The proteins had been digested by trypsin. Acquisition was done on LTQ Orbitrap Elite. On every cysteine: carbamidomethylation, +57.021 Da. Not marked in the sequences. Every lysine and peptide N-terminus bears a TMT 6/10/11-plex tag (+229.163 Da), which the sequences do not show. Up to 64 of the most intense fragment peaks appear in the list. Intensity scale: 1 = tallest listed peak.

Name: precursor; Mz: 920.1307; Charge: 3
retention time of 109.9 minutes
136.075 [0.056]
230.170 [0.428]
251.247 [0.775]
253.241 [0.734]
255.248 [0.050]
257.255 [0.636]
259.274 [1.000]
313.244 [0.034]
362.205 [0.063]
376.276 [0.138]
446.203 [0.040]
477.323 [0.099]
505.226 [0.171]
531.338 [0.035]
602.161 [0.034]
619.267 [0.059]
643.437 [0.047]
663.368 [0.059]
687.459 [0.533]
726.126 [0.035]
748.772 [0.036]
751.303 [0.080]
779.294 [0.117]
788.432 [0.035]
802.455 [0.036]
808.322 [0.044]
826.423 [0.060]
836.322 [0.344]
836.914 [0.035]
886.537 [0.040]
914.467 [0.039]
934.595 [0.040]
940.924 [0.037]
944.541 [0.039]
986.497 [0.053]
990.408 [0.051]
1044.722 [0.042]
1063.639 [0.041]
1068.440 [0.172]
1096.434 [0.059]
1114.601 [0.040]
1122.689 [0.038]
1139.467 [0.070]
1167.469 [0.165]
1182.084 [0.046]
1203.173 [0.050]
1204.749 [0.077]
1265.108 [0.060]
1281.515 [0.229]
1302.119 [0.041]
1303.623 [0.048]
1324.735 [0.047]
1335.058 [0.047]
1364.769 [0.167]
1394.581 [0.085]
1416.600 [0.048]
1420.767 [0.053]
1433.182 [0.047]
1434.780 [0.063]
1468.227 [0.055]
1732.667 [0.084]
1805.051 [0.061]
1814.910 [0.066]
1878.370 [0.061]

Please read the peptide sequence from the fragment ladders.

Precursor at m/z 920.1307 and 3+, hence neutral mass 2757.370 Da.

y ladder, starting at 19.018 for water plus a proton, read from the C-terminus:
y1 376.276: +357.258 = K(+229.16)
y2 477.323: +101.047 = T
y4 687.459: +210.136 = maybe L/I + P; order not shown
y5 1044.722: +357.263 = K(+229.16)
y6 1204.749: +160.027 = C(+57.02)
y7 1364.769: +160.020 = C(+57.02)
Last y ion to MH+: 1393.61 = a stretch that the mass alone does not identify

From the N-terminus, the b series, with one proton (1.007) as its origin:
b2 505.226: +504.219 = maybe C(+57.02) + D, after taking off the terminal +229.16; order not shown
b(n) 619.267: +114.041 = maybe N, or G + G
b(n) 779.294: +160.027 = C(+57.02)
b(n) 836.322: +57.028 = G
b(n) 1096.434: +260.112 = maybe L/I + M(+15.99), or P + Y; order not shown
b(n) 1167.469: +71.035 = A
b(n) 1281.515: +114.046 = N
b(n) 1394.581: +113.066 = L/I

Together the steps give <gap 504.219><gap 114.041>CG<gap 260.112>ANLCCK<gap 210.136>TK, with each open stretch written as its mass. Read L as L or I.

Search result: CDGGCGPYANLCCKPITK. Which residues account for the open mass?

(tmt)-C(cam)D accounts for the 504.219 gap (calc. 504.221).
GG accounts for the 114.041 gap (calc. 114.043).
PY accounts for the 260.112 gap (calc. 260.116).
PI accounts for the 210.136 gap (calc. 210.137).
Its calculated mass is 2757.368 Da, and the precursor gives 2757.370.

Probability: 0.99
Peak labels: 136.075 (imm. Y); 230.170 (intact tag); 362.205 (a1); 376.276 (y1); 446.203 (internal PYAN); 477.323 (y2); 505.226 (b2); 619.267 (b4); 687.459 (y4); 751.303 (a5); 779.294 (b5); 808.322 (a6); 836.322 (b6); 1044.722 (y5); 1068.440 (a8); 1096.434 (b8); 1167.469 (b9); 1204.749 (y6); 1281.515 (b10); 1364.769 (y7); 1394.581 (b11)